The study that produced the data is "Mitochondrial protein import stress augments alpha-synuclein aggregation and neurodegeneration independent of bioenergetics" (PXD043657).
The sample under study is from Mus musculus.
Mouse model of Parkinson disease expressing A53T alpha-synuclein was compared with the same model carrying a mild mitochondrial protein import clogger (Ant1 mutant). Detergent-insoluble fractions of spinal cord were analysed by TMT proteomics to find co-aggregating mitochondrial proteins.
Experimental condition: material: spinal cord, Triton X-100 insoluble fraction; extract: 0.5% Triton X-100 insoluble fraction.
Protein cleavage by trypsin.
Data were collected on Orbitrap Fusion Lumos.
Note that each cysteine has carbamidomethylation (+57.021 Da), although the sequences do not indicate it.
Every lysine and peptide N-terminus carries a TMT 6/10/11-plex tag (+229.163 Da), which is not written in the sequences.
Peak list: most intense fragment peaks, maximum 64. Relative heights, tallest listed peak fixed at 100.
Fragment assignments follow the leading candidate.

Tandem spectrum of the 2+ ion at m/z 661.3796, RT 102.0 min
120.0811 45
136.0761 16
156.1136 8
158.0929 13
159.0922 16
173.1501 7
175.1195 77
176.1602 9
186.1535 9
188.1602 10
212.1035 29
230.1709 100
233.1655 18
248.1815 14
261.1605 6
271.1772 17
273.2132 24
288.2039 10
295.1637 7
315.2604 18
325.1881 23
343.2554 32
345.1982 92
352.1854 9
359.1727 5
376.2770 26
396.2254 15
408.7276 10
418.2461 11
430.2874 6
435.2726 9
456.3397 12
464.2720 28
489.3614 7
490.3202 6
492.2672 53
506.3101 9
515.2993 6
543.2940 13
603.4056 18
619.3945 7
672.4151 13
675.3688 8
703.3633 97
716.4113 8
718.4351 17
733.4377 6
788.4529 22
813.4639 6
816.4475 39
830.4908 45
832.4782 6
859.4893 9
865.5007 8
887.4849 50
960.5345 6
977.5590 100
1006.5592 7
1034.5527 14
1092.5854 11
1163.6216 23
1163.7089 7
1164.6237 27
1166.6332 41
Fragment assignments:
175.1195  y1 +R
288.2039  y2 +I
435.2726  y3 +F
506.3101  y4 +A
619.3945  y5 +L
733.4377  y6 +N
830.4908  y7 +P
977.5590  y8 +F
345.1982  b1 +D
492.2672  b2 +F
703.3633  b4 +PN
816.4475  b5 +L
887.4849  b6 +A
1034.5527  b7 +F
158.0929  y1-NH3
271.1772  y2-NH3
418.2461  y3-NH3
716.4113  y6-NH3
813.4639  y7-NH3
960.5345  y8-NH3
464.2720  a2
675.3688  a4
788.4529  a5
859.4893  a6
1006.5592  a7
212.1035  internal-PN
233.1655  internal-FI-CO
261.1605  internal-FI
325.1881  internal-PNL
359.1727  internal-FPN
396.2254  internal-PNLA
543.2940  internal-PNLAF
120.0811  Imm-F
230.1709  tag ion
Call: DFPNLAFIR - high
Modified residues: only the fixed ones
Formula: C60[13C]4H97N14[15N]O15
Calculated mass: 1320.7393 Da
Precursor error: +4.0 ppm
Explained intensity: 70%
Backbone bonds with an ion: 8 of 8
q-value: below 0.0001
Organism: Mus musculus
Measured neutral mass: 1320.745 Da
Stretches of unproven order: none